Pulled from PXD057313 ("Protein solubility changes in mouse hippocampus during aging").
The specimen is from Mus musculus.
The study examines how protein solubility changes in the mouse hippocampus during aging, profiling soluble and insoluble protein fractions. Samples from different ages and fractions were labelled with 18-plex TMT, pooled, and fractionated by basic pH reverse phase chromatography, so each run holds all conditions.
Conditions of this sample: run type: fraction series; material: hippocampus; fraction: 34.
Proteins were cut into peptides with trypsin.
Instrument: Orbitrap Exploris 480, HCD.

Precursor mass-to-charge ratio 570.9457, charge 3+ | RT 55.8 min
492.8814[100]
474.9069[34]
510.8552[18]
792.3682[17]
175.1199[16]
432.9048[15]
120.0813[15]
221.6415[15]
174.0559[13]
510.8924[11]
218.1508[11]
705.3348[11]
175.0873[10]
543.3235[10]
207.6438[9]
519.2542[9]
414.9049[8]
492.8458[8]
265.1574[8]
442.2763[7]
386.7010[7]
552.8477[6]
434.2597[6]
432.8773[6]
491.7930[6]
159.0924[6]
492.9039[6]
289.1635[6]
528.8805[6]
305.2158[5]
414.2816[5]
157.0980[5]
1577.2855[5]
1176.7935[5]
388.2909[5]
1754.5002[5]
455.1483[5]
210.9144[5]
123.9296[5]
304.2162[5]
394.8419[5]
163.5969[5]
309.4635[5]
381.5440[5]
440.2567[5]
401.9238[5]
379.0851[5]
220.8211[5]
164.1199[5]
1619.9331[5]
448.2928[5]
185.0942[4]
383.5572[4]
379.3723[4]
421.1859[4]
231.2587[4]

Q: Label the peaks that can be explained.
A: 175.1199 y1 +R, 289.1635 y2 +N, 519.2542 y4 +TE, 705.3348 y5 +W, 792.3682 y6 +S, 442.2763 b1 +(tmtpro)-H, 221.6415 b1++, 265.1574 b2++ +S, 386.7010 b4++ +EN, 414.2816 a1, 421.1859 internal-FSW, 120.0813 imm(F), 159.0924 imm(W), 305.2158 whole tag

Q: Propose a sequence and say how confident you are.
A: (tmtpro)-HSENFSWTENR (confidence 0.99)

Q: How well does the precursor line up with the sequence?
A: m/z calculated: 570.9434. Resulting error: +4.1 ppm.

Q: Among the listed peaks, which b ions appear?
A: b1, b2 and b4.

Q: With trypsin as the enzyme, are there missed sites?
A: No missed sites.

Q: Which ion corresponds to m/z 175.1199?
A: The peak at m/z 175.1199 is assigned to y1, which represents the last residue (R), charge 1+.